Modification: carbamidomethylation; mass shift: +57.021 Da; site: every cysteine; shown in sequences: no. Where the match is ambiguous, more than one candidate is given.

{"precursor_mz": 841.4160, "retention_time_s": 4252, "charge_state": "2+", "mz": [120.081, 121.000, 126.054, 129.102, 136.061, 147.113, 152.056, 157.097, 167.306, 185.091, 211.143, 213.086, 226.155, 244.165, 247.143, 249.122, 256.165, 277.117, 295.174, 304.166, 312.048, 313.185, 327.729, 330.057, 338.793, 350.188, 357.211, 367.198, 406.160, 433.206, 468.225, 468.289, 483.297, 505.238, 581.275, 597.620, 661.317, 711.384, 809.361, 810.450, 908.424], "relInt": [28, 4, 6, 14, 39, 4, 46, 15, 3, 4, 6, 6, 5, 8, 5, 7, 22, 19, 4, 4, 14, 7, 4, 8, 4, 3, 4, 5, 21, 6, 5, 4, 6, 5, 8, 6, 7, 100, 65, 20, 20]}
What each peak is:
147.113,y1 +K
244.165,y2 +P
809.361,y7
908.424,y8 +V
157.097,b2 +VG
256.165,b3 +V
661.317,b6 +FEE
226.155,y2-H2O
313.185,y3-H3PO4
711.384,y7-H3PO4
810.450,y8-H3PO4
129.102,a2
247.143,int VF
249.122,int FE-CO
277.117,int FE
304.166,int GVF
406.160,int FEE
433.206,int GVFE
120.081,F immonium
Possible sequences:
1. VGVFEEIVPMGIS(ph)PK (high)
Theoretical neutral mass: 1680.8198 Da
Mass error: -1.4 ppm
Intensity explained: 66%
Bond coverage: 7 of 14
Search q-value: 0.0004
From protein: Thiosulfate sulfurtransferase/rhodanese-like domain-containing protein 2 (TSTD2, Q5T7W7)
Protein positions: 257-271
Taxon: Homo sapiens
Precursor neutral mass: 1680.817 Da

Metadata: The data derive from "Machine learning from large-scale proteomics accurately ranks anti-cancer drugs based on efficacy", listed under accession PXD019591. Source organism: Homo sapiens. Conditions of this sample: material: cancer cell line. The digesting enzyme was trypsin. Measured on Q Exactive Plus.